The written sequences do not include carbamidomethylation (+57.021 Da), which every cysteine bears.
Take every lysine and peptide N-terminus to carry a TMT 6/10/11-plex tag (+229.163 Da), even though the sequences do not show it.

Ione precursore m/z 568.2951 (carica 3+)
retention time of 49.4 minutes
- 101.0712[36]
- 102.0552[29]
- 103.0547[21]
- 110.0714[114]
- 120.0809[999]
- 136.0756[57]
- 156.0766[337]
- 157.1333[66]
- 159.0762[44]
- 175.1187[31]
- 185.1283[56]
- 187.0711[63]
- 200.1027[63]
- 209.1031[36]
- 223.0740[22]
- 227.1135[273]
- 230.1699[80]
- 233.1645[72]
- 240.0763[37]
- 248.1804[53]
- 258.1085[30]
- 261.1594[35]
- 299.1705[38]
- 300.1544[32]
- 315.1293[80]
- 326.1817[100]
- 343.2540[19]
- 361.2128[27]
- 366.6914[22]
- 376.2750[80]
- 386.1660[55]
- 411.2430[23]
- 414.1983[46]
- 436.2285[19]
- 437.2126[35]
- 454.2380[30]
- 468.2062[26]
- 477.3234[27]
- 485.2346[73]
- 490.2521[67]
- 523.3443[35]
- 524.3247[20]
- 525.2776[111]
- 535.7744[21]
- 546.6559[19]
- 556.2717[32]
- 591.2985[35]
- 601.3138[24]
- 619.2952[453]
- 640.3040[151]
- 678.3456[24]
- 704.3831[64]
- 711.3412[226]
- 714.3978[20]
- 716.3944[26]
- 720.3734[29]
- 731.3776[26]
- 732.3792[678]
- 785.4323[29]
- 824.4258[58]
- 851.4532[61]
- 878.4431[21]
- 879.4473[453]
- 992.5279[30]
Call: MEELFLADAQVAH
ID confidence: 99%
Alternative assignments: none in contention
PTMs: only the fixed ones; Theoretical neutral mass: 1701.8599 Da; Error: +2.1 ppm; Matched intensity: 86%; Bonds covered: 12 of 12; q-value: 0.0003; Organism: Oceanidesulfovibrio marinus; Residues whose order the peaks leave open: none
Matched peaks: imm(Q) 101.0712; imm(E) 102.0552; imm(H) 110.0714; imm(F) 120.0809; y1 156.0766; LA-CO internal 157.1333; AD-CO internal 159.0762; LA internal 185.1283; AD internal 187.0711; AQ internal 200.1027; y2-H2O 209.1031; y2 227.1135; cleaved tag 230.1699; LF-CO internal 233.1645; ADA internal 258.1085; LF internal 261.1594; AQV internal 299.1705; LAD internal 300.1544; DAQ internal 315.1293; y3 326.1817; b1 361.2128; ADAQ internal 386.1660; DAQV internal 414.1983; y4-H2O 436.2285; y4-NH3 437.2126; y4 454.2380; b2 490.2521; y5 525.2776; a3 591.2985; b3 619.2952; y6 640.3040; a4 704.3831; y7 711.3412; b4 732.3792; y8 824.4258; a5 851.4532; b5 879.4473; b6 992.5279

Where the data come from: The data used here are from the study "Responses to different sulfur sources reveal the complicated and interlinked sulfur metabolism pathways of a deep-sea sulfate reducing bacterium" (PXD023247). Derived from Oceanidesulfovibrio marinus. Experimental condition: run type: fraction series; strain: CS1; material: cells. Proteolysis: trypsin. The peptide ions were fragmented by HCD; the mass spectrometer was Q Exactive Plus.